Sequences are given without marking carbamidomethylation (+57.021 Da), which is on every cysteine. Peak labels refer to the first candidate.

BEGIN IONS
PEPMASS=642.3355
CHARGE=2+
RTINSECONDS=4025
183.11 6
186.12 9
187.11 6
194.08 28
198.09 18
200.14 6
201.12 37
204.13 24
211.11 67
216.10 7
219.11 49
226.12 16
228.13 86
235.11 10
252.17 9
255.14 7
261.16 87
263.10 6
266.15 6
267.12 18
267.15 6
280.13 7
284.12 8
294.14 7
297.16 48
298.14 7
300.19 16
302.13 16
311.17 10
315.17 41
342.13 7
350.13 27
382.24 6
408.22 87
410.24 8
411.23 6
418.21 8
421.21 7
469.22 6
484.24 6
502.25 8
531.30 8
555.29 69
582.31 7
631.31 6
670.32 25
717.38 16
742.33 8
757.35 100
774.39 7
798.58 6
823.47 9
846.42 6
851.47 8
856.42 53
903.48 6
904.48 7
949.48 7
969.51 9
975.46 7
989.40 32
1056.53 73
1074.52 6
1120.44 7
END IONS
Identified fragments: 757.35 y_7 | 408.22 y_4 | 261.16 y_3 | 228.13 b_2 | 1056.53 y_10 | 555.29 y_5 | 211.11 b_2-NH3 | 856.42 y_8 | 297.16 b_3-H2O | 315.17 b_3 | 201.12 int. SL | 350.13 int. SDF | 670.32 y_6 | 204.13 y_2 | 198.09 int. QS-H2O | 300.19 int. SLV | 302.13 int. VSD | 235.11 int. DF-CO | 969.51 y_9 | 186.12 y_2-H2O | 410.24 b_4-H2O | 284.12 int. VSD-H2O | 216.10 int. QS | 298.14 b_3-NH3 | 183.11 int. SL-H2O | 187.11 y_2-NH3 | 411.23 b_4-NH3 | 200.14 a_2 | 263.10 int. DF
Peptide call: VQSLVSDFFGGK (prob. 0.99)
Monoisotopic mass: 1282.6558 Da
Matched intensity: 72%
Precursor neutral mass: 1282.656 Da

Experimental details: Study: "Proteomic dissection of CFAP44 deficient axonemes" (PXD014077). The sample comes from Leishmania mexicana MHOM/GT/2001/U1103. Sample details: strain: MHOM/GT/2001/U1103 Cas9 T7; material: flagellar skeletons (axonemes) of promastigotes; genotype: parental (Cas9 T7); extract: detergent- and salt-insoluble flagellar skeleton fraction. The sample was digested using trypsin. Spectra were acquired by HCD fragmentation; the instrument was Q Exactive.